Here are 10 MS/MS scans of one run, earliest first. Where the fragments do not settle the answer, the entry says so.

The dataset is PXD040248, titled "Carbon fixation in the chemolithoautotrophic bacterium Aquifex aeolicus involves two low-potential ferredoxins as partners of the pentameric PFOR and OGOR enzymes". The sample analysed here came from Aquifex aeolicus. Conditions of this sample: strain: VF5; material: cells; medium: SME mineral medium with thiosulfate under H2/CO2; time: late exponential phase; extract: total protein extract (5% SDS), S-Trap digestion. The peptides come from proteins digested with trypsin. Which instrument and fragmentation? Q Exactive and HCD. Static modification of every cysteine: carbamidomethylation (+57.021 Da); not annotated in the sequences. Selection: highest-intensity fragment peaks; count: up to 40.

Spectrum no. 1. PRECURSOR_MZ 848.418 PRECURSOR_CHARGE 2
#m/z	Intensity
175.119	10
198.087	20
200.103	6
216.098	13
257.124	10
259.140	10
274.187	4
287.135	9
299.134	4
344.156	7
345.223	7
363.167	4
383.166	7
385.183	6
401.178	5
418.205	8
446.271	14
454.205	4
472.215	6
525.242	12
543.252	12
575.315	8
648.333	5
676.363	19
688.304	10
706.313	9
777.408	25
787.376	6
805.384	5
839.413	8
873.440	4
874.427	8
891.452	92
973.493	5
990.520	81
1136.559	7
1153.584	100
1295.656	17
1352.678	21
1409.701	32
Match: ASGAGGQYVN[+0.9840]KTDTAVR (moderate); alternatively ASGAGGQ[+0.9840]YVNKTDTAVR (very low)
These differ only in where the modification sits.
Species: Aquifex aeolicus
Precursor neutral mass: 1694.821 Da
Assignments under the best match:
* 175.119 = y1
* 198.087 = b3-H2O
* 216.098 = b3
* 259.140 = a4
* 274.187 = y2
* 287.135 = b4
* 344.156 = b5
* 345.223 = y3
* 383.166 = b6-H2O
* 401.178 = b6
* 446.271 = y4
* 648.333 = y11++
* 839.413 = p-H2O++
* 1295.656 = y11
* 1352.678 = y12
* 1409.701 = y13

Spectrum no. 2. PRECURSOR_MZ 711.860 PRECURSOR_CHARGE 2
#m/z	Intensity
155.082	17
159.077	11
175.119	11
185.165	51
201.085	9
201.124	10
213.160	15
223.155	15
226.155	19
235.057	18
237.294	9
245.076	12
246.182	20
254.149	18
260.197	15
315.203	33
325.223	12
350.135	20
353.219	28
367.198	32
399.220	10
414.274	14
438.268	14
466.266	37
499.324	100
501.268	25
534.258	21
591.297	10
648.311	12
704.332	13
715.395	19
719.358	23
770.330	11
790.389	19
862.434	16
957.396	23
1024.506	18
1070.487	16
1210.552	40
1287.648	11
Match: VIGEYAAGTGEN[+0.9840]LK (moderate)
Precursor neutral mass: 1421.705 Da
Assignments:
* 185.165 = a2
* 213.160 = b2
* 260.197 = y2
* 350.135 = int. GEY
* 399.220 = b4
* 719.358 = y7
* 790.389 = y8
* 862.434 = b9
* 1024.506 = y10
* 1210.552 = y12

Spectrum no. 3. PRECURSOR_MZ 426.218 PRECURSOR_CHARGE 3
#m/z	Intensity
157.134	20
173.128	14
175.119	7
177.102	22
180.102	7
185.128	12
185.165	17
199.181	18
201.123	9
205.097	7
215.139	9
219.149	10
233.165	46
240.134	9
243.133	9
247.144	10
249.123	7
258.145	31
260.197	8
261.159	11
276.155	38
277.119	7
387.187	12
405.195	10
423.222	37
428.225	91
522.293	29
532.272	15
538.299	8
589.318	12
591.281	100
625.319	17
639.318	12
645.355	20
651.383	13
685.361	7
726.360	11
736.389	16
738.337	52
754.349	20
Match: RVGDYYVFEK at M+1 (very high)
Monoisotopic mass: 1274.6295 Da
Bond coverage: 5 of 9
Species: Aquifex aeolicus
Precursor neutral mass: 1275.632 Da (M+1 peak)
Assignments:
* 219.149 = int. VF-CO
* 247.144 = int. VF
* 249.123 = int. FE-CO
* 258.145 = y2-H2O
* 276.155 = y2
* 277.119 = int. FE
* 423.222 = y3
* 428.225 = b4
* 522.293 = y4
* 591.281 = b5
* 685.361 = y5
* 726.360 = a6
* 754.349 = b6

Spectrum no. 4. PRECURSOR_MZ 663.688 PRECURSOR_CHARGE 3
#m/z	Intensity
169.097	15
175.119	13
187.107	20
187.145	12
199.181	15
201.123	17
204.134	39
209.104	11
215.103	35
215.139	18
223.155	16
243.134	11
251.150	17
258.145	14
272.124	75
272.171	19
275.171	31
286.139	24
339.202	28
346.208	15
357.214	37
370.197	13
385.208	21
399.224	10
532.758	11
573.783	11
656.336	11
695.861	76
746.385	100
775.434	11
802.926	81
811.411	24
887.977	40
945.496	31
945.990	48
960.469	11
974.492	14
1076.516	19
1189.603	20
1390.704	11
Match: VN[+0.9840]GLITPYRPMSLEAAAGK (very high)
Monoisotopic mass: 1988.0401 Da
Bond coverage: 10 of 18
Species: Aquifex aeolicus
Precursor neutral mass: 1988.042 Da
Assignments:
* 187.107 = a2
* 187.145 = int. IT-CO
* 201.123 = int. SL
* 204.134 = y2
* 215.103 = b2
* 215.139 = int. IT
* 243.134 = int. LE
* 258.145 = y3-NH3
* 272.124 = b3
* 275.171 = y3
* 286.139 = int. N[+0.9840]GL
* 346.208 = y4
* 357.214 = a4
* 385.208 = b4
* 399.224 = int. N[+0.9840]GLI
* 695.861 = y13++
* 746.385 = y14++
* 802.926 = y15++
* 887.977 = y17++
* 945.496 = y18++
* 945.990 = y18++ isotope
* 974.492 = y10
* 1390.704 = y13

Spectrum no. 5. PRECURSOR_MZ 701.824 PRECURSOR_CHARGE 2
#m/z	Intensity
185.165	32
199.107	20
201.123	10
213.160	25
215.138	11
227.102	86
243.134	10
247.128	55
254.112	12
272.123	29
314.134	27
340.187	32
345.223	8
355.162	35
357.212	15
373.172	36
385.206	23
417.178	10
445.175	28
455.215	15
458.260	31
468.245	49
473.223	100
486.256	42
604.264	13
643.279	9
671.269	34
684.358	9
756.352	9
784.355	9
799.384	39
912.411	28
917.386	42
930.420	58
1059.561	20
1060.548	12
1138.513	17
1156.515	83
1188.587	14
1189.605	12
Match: [+27.9949]-KDITPTDMPELD (high)
Monoisotopic mass: 1401.6334 Da
Bond coverage: 7 of 11
Species: Aquifex aeolicus
Precursor neutral mass: 1401.633 Da
Assignments:
* 199.107 = int. TP
* 215.138 = int. IT
* 227.102 = int. PE
* 243.134 = int. EL
* 247.128 = y2
* 254.112 = b2-H2O
* 272.123 = b2
* 314.134 = int. PTD
* 340.187 = int. PEL
* 357.212 = a3
* 385.206 = b3
* 445.175 = int. PTDM
* 455.215 = y4-H2O
* 458.260 = a4
* 468.245 = b4-H2O
* 473.223 = y4
* 486.256 = b4
* 604.264 = y5
* 671.269 = int. PTDMPE
* 684.358 = b6
* 799.384 = b7
* 912.411 = b8-H2O
* 917.386 = y8
* 930.420 = b8
* 1138.513 = b10-H2O
* 1156.515 = b10

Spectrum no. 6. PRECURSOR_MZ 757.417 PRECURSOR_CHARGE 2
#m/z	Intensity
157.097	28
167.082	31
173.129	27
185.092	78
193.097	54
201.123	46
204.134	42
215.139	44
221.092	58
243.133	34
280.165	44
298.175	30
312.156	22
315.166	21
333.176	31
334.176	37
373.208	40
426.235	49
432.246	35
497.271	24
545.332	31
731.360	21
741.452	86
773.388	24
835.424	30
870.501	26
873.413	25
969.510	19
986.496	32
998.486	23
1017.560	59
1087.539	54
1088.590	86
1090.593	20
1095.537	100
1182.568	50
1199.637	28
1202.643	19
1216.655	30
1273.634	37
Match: PSIQAFEPVLVEGK (very high)
Monoisotopic mass: 1512.8188 Da
Bond coverage: 10 of 13
Species: Aquifex aeolicus
Precursor neutral mass: 1512.819 Da
Assignments:
* 157.097 = a2
* 167.082 = b2-H2O
* 173.129 = int. SI-CO
* 185.092 = b2
* 201.123 = int. SI
* 204.134 = y2
* 280.165 = b3-H2O
* 298.175 = b3
* 315.166 = y3-H2O
* 333.176 = y3
* 426.235 = b4
* 432.246 = y4
* 497.271 = b5
* 545.332 = y5
* 741.452 = y7
* 773.388 = b7
* 870.501 = y8
* 969.510 = b9
* 1017.560 = y9
* 1088.590 = y10
* 1199.637 = y11-NH3
* 1216.655 = y11

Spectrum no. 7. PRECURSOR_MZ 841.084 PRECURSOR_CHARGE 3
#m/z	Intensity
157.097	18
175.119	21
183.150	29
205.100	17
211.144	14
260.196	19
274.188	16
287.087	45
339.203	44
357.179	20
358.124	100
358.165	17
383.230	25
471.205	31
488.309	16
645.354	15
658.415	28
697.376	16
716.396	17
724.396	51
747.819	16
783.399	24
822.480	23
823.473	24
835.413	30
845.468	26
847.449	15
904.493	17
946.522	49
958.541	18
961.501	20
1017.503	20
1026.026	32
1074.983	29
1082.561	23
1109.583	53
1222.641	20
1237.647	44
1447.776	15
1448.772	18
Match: FTNFAGWTM[+15.9949]PLQYTSIIEEVR at M+2 (high)
Monoisotopic mass: 2518.2202 Da
Bond coverage: 8 of 20
Species: Aquifex aeolicus
Precursor neutral mass: 2520.230 Da (M+2 peak)
Assignments:
* 175.119 = y1
* 274.188 = y2
* 339.203 = int. PLQ
* 645.354 = y5
* 724.396 = y12++
* 845.468 = y7
* 946.522 = y8
* 1109.583 = y9
* 1237.647 = y10
* 1447.776 = y12
* 1448.772 = y12 isotope

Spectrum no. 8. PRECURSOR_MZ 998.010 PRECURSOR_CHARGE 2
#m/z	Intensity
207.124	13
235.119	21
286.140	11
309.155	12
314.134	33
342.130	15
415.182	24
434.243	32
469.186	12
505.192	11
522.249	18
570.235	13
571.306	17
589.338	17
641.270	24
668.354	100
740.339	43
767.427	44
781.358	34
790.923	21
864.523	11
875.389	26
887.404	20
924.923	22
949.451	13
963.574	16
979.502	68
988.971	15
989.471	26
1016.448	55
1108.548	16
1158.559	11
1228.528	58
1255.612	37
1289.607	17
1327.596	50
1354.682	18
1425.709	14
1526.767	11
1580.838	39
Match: [+27.9949]-GEVTPDEYIVFKPTLMK (very low)
Precursor neutral mass: 1994.005 Da
Assignments:
* 286.140 = a3
* 314.134 = b3
* 415.182 = b4
* 589.338 = y5
* 790.923 = y13++
* 963.574 = y8
* 1580.838 = y13

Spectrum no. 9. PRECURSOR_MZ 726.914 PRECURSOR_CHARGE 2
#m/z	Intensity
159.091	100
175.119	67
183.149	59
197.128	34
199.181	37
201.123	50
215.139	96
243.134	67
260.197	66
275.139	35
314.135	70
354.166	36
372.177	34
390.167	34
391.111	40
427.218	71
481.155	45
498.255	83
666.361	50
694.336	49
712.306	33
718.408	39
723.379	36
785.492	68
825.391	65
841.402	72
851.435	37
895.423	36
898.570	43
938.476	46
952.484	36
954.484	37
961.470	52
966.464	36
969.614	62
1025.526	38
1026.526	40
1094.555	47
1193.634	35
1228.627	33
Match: [+27.9949]-VFDANHLIVGVLK (moderate)
Precursor neutral mass: 1451.813 Da
Assignments:
* 260.197 = y2
* 275.139 = b2
* 390.167 = b3
* 712.306 = b6
* 718.408 = p-NH3++
* 825.391 = b7
* 938.476 = b8
* 1094.555 = b10
* 1193.634 = b11

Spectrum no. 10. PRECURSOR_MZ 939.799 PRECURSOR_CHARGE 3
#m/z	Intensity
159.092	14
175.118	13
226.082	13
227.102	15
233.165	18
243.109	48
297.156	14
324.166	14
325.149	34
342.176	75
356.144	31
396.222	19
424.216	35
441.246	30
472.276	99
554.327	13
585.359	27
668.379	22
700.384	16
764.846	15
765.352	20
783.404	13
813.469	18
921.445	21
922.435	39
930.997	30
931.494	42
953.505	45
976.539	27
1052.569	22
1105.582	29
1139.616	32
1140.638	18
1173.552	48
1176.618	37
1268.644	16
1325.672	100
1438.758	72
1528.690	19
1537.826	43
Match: LFQEN[+0.9840]GREPTPEEIAEYLDIPVEK (moderate)
Precursor neutral mass: 2816.375 Da
Assignments:
* 233.165 = a2
* 356.144 = int. PEE
* 472.276 = y4
* 585.359 = y5
* 700.384 = y6
* 764.846 = b13++
* 765.352 = b13++ isotope
* 813.469 = y7
* 921.445 = b16++
* 976.539 = y8
* 1105.582 = y9
* 1173.552 = b10
* 1176.618 = y10
* 1528.690 = b13